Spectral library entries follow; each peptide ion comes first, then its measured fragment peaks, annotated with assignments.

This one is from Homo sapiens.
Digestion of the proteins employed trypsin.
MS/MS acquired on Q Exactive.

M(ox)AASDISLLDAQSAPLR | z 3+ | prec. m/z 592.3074
[173.13, 100%] = int. IS-CO
[543.32, 52%] = y5
[857.45, 47%] = y8
[187.14, 38%]
[201.12, 33%] = int. IS
[175.12, 33%] = y1
[671.38, 25%] = y6
[742.42, 24%] = y7
[215.14, 21%]
[833.45, 20%]
[385.26, 19%] = y3
[674.28, 19%] = b7-H2O
[680.36, 16%]
[456.29, 13%] = y4
[491.26, 12%]
[368.23, 12%] = y3-NH3
[136.08, 11%]
[718.42, 11%]
[229.12, 8%] = int. DI
[199.18, 8%]
[492.17, 7%] = b5
[219.08, 7%] = b2
[946.54, 7%]
[787.93, 4%]
[590.33, 4%]
[970.53, 3%] = y9
[284.16, 3%]
[1246.64, 3%]
[692.29, 3%] = b7
Match probability: 0.99